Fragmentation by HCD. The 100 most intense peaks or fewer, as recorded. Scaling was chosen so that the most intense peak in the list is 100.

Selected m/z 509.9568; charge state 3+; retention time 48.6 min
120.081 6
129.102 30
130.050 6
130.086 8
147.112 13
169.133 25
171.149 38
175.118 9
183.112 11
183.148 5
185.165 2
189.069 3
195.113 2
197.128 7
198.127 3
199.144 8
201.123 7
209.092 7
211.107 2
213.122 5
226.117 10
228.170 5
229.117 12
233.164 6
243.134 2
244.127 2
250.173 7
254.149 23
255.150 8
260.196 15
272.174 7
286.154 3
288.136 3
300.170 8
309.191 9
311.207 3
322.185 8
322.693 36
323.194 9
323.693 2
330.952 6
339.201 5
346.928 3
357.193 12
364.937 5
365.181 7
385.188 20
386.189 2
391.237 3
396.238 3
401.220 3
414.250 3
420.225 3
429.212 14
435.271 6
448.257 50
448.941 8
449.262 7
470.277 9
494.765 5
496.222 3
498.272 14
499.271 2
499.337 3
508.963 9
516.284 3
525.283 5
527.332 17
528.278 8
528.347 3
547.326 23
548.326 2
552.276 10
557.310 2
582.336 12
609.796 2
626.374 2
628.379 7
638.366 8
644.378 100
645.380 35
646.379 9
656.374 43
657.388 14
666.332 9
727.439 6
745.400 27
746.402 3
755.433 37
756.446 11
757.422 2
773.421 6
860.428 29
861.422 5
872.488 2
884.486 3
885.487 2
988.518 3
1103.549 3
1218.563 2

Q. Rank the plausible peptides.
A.
- KVWLEVEPVGMLK	0.99

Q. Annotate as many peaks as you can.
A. 129.102 (y1-H2O) | 130.086 (y1-NH3) | 147.112 (y1) | 228.170 (b2) | 254.149 (internal PVG) | 255.150 (internal PVG iso1) | 260.196 (y2) | 288.136 (internal VGM) | 322.693 (y6++) | 323.194 (y6++ iso1) | 323.693 (y6++ iso2) | 385.188 (internal PVGM) | 386.189 (internal PVGM iso1) | 391.237 (y3) | 396.238 (b3-H2O) | 401.220 (internal VGML) | 414.250 (b3) | 429.212 (internal WLE) | 448.257 (y4) | 449.262 (y4 iso1) | 498.272 (internal PVGML) | 499.271 (internal PVGML iso1) | 499.337 (a4) | 527.332 (b4) | 528.278 (internal VWLE) | 547.326 (y5) | 548.326 (y5 iso1) | 628.379 (a5) | 638.366 (b5-H2O) | 644.378 (y6) | 645.380 (y6 iso1) | 646.379 (y6 iso2) | 656.374 (b5) | 773.421 (y7) | 872.488 (y8) | 884.486 (b7) | 885.487 (b7 iso1)

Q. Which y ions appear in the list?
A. y1, y2, y3, y4, y5, y6, y7 and y8.